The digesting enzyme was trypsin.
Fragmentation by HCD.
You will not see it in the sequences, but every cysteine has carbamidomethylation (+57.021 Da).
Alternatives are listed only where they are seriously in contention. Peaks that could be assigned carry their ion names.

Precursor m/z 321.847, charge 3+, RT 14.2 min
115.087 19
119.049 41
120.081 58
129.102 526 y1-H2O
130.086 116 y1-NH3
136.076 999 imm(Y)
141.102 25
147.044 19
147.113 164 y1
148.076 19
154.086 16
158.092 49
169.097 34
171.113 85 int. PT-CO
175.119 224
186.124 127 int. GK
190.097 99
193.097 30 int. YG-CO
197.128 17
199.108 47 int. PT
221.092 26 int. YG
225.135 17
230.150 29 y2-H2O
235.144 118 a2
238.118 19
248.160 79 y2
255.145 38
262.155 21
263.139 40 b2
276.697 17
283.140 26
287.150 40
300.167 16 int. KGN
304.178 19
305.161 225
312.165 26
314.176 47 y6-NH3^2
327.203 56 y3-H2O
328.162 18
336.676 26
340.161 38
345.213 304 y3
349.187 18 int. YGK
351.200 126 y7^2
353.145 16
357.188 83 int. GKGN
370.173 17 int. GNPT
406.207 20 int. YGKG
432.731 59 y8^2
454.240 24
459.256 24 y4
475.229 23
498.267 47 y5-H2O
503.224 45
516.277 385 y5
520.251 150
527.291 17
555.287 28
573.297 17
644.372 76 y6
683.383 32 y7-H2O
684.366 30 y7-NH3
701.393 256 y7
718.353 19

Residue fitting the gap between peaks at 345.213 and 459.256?
They sit 114.043 apart, and that matches asparagine (N) (residue mass 114.043).

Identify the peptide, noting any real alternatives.
VYGKGNPTK 99%

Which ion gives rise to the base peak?
What appears at m/z 136.076 is imm(Y), namely the immonium ion of tyrosine.

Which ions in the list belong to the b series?
b2.